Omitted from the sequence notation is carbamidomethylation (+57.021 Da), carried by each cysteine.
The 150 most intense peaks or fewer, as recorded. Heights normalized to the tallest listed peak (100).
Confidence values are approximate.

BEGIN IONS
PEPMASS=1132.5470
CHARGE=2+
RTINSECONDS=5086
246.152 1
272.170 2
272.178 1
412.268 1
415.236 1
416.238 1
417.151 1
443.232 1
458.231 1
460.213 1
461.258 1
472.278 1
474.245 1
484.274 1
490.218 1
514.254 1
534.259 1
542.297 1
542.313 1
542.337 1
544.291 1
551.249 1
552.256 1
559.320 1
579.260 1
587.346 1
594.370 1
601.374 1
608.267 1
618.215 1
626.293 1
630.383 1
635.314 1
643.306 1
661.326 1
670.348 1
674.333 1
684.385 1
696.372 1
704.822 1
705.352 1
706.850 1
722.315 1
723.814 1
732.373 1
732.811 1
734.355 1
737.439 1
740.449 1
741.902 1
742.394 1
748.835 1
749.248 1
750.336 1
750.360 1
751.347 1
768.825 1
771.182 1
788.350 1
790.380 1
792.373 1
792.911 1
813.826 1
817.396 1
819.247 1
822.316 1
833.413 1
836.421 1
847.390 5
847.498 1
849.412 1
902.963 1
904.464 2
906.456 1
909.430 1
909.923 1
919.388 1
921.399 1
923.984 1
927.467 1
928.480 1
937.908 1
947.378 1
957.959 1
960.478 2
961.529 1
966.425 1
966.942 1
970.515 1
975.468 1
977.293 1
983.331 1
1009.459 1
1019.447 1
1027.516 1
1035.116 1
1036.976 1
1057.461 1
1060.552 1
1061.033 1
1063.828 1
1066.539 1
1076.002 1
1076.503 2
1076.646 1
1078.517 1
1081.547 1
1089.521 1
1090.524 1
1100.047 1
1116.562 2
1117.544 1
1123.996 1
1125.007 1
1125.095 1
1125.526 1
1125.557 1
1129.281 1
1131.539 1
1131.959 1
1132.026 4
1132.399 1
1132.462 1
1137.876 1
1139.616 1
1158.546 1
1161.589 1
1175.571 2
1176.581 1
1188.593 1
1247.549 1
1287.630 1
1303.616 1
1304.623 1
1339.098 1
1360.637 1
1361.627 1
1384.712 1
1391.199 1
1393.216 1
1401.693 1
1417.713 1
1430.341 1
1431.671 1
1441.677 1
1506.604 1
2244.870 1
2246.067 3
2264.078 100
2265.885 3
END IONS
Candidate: LPTMVQYAGDVELPDTFDPR, probability 90%
Mods: none
Formula: C101H154N24O33S
Monoisotopic mass: 2263.0831 Da
Error: -1.6 ppm
Explained intensity: 65%
Bonds covered: 15 of 19
Residues the ladder does not order: P2-M4, F17-D18, P19-R20
Fragment ions: 2264.08 [parent]; 847.39 [y7]; 272.17 [y2]; 1175.57 [b11]; 1076.50 [b10]; 960.48 [y8]; 904.46 [b8]; 833.41 [b7]; 670.35 [b6]; 1417.71 [b13]; 542.30 [b5]; 1431.67 [y13]; 1304.62 [b12]; 1188.59 [y10]; 635.31 [y5]; 1360.64 [y12]; 1076.00 [y19^2+]; 1090.52 [y9 isotope]; 443.23 [b4]; 1089.52 [y9]; 1303.62 [y11]; 643.31 [y11-18^2+]; 1158.55 [b11-17]; 750.34 [y6]; 534.26 [y4]; 415.24 [a4]; 1176.58 [b11 isotope]

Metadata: For digestion, trypsin was used. Source instrument: timsTOF Pro.